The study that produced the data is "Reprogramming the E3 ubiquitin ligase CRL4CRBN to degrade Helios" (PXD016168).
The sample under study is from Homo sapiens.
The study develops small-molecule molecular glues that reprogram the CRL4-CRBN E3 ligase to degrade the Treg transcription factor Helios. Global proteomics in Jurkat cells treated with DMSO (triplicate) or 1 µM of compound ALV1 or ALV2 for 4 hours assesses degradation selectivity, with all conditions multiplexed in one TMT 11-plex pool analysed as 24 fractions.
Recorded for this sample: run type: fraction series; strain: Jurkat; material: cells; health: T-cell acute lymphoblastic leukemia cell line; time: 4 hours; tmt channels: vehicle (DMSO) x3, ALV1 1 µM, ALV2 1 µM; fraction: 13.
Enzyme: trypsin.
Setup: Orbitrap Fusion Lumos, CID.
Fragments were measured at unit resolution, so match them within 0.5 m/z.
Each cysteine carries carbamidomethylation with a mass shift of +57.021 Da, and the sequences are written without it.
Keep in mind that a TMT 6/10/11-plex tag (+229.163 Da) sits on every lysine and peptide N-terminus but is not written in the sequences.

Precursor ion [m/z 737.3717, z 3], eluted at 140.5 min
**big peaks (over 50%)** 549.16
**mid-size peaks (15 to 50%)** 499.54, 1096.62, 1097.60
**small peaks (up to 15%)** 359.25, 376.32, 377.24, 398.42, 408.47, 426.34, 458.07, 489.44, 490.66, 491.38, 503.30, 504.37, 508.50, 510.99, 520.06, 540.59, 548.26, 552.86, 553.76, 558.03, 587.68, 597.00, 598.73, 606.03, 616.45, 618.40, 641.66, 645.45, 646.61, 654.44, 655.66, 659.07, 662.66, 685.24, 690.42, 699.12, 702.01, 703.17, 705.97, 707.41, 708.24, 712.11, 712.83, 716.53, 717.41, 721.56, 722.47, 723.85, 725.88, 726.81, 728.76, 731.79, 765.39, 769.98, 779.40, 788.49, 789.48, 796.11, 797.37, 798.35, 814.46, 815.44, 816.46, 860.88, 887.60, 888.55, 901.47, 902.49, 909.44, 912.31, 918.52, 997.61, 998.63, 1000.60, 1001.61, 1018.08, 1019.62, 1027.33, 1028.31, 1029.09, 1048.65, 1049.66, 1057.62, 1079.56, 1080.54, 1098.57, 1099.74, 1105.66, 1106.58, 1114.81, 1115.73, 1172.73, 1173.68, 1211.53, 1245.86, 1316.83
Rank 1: CLLGDVLGDHSCYDK
Reliability: very high
Chemical formula: C89[13C]8H154N22[15N]2O30S2 | Monoisotopic mass: 2209.0913 Da | Error: +0.9 ppm | Explained intensity: 17% | Cleavages seen: 12 of 14 | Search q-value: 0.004 | Protein match: Tetratricopeptide repeat protein 27 (TTC27, Q6P3X3) | Residues: 503-517 | Species: Homo sapiens | Cleavage: one end was not made by the enzyme | Order not shown by the fragments: C1-L2, G4-D5
Annotation: y1 = 376.32, y2 = 491.38, y3 = 654.44, y4 = 814.46, y5 = 901.47, y10²⁺ = 712.11, b2 = 503.30, b3 = 616.45, b5 = 788.49, b6 = 887.60, b7 = 1000.60, b8 = 1057.62, b9 = 1172.73, b10²⁺ = 655.66, b11²⁺ = 699.12, y1 13C = 377.24, b5 13C = 789.48